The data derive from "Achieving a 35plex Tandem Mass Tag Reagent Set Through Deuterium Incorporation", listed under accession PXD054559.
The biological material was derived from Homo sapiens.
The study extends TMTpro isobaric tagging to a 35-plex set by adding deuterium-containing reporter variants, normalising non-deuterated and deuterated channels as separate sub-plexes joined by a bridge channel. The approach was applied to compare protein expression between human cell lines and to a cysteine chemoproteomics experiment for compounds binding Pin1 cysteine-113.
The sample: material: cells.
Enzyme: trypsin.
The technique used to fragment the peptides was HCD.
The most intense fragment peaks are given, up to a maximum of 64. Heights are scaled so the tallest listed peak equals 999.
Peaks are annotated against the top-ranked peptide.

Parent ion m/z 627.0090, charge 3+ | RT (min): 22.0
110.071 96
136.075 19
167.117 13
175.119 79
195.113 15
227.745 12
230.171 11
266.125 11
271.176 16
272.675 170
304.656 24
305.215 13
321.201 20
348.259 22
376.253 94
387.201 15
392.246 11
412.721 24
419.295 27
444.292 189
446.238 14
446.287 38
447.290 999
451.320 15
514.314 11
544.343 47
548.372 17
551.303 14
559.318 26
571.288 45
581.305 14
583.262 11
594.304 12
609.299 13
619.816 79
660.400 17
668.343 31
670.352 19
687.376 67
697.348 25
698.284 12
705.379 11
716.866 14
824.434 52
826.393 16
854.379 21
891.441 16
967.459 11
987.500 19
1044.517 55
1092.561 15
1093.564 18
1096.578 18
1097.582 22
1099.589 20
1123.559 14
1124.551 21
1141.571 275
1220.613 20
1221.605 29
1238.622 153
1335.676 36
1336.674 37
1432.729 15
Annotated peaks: y1 at 175.119, y4 at 444.292, y5 at 559.318, y6 at 687.376, y7 at 824.434, y7 2+ at 412.721, y8 at 987.500, y9 at 1044.517, y10 at 1141.571, y10 2+ at 571.288, y11 at 1238.622, y11 2+ at 619.816, y12 at 1335.676, y12 2+ at 668.343, y13 at 1432.729, y13 2+ at 716.866, b1 at 376.253, b2 at 447.290, b3 at 544.343, y2-NH3 at 271.176, y6-NH3 at 670.352, y10-NH3 at 1124.551, y11-NH3 at 1221.605, a1 at 348.259, a2 at 419.295, internal-PP-CO at 167.117, internal-PP at 195.113, internal-HQ at 266.125, internal-PPPPG at 446.238, internal-PGYHQ at 583.262, internal-PPPPGY at 609.299, internal-PGYHQN(+0.98) at 698.284, immonium H at 110.071, immonium Y at 136.075, tag ion at 305.215, y12 isotope at 1336.674
Call: (+304.21)-AAPPPPGYHQN(+0.98)GVIR [secure]
Mods: a TMTpro tag on the N-terminus and deamidation on N11
Elemental formula: C79[13C]7H132N22[15N]2O23
Monoisotopic mass: 1878.0073 Da
Matched intensity: 81%
Cleavages seen: 12 of 14
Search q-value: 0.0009
Protein match: Unconventional myosin-Ie (MYO1E, Q12965)
Position in protein: 954-968
Measured neutral mass: 1878.005 Da
Order not fixed by the main ion series: G12-I14